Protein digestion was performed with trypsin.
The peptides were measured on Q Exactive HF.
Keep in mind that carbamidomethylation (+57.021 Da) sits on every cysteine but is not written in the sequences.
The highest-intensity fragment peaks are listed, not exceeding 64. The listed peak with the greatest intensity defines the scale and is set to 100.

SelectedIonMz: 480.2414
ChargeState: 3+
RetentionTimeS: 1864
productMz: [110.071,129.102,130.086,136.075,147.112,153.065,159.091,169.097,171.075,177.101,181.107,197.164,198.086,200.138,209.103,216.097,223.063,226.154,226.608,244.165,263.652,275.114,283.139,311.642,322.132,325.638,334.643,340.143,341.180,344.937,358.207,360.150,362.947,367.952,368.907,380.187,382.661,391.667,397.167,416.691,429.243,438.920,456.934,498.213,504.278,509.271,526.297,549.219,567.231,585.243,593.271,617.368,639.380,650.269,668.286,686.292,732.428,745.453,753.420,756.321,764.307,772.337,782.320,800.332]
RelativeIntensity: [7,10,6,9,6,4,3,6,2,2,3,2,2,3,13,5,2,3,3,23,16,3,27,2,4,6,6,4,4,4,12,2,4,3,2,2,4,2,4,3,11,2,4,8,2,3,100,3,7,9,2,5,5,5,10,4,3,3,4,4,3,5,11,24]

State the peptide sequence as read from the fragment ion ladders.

Since the precursor at m/z 480.2414 has charge 3+, its neutral mass is 1437.702 Da.

Take water plus a proton (19.018) as the start and read the y series from the C-terminus:
y1 147.112: +128.094 = K
y2 244.165: +97.053 = P
y3 358.207: +114.042 = N
y4 429.243: +71.036 = A
y5 526.297: +97.054 = P
y6 639.380: +113.083 = L/I
y7 753.420: +114.040 = N
Delta (MH+ - last y): 685.29 = residues left unassigned

b ions: N-terminus first, starting mass one proton (1.007):
b2 209.103: +208.096 = a gap, perhaps A + H
b3 340.143: +131.040 = M
b4 397.167: +57.024 = G
b5 498.213: +101.046 = T
b6 585.243: +87.030 = S
b7 686.292: +101.049 = T
b8 800.332: +114.040 = N

So far the sequence reads <208.096>MGTSTNLPANPK, with masses in place of the unread parts. Each L may be isoleucine.

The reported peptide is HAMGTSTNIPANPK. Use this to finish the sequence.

- HA: calculated 208.096, observed 208.096
The peptide's calculated mass is 1437.703 Da.

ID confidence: confident
Peak identities:
147.112: y1+
244.165: y2+
358.207: y3+
429.243: y4+
526.297: y5+
263.652: y5++
639.380: y6+
753.420: y7+
209.103: b2+
340.143: b3+
397.167: b4+
498.213: b5+
585.243: b6+
686.292: b7+
800.332: b8+
129.102: y1-H2O+
130.086: y1-NH3+
226.154: y2-H2O+
341.180: y3-NH3+
509.271: y5-NH3+
322.132: b3-H2O+
567.231: b6-H2O+
668.286: b7-H2O+
334.643: b7-H2O++
782.320: b8-H2O+
391.667: b8-H2O++
181.107: a2+
772.337: a8+
169.097: internal-PA
198.086: internal-TN-H2O
216.097: internal-TN
283.139: internal-PAN
110.071: imm H